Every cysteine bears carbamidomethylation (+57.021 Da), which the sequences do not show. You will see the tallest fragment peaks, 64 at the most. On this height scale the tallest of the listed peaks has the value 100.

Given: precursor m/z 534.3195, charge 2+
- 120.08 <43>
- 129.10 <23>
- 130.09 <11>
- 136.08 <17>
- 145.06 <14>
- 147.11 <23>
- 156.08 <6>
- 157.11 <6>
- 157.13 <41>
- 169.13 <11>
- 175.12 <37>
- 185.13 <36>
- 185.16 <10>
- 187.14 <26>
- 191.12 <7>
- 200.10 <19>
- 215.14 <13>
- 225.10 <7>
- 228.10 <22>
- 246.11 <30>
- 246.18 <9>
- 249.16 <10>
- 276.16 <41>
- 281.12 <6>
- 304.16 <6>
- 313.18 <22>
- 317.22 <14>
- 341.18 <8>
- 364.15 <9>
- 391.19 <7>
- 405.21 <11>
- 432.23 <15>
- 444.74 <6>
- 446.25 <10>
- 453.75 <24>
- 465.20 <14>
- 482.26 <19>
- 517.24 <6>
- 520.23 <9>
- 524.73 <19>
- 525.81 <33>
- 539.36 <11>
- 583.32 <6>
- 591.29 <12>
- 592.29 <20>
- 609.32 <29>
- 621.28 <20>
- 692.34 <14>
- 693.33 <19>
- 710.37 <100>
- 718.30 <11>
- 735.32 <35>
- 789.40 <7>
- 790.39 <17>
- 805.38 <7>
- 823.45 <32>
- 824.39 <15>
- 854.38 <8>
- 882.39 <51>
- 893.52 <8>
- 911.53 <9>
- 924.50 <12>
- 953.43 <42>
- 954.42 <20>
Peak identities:
175.12  y1 +R
304.16  y2 +E
432.23  y3 +Q
911.53  y8
539.36  b5
893.52  b8 +PQE
157.11  y1-H2O
525.81  precursor-NH3^2
Call: RVGLLPQER
Probability correct: 90%
Modifications: none
Theoretical neutral mass: 1066.6247 Da
Precursor mass error: -0.3 ppm
Bonds covered: 5 of 8
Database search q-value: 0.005
Precursor neutral mass: 1066.624 Da
Looks chimeric with: SGTLTYEAVK [z=2] - b2 145.06, y1 147.11, b3 246.11, y2 246.18, y3 317.22, y6 710.37, y7 823.45

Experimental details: Digestion: trypsin. Mass spectrometer: Orbitrap Exploris 480. Fragmentation method: HCD.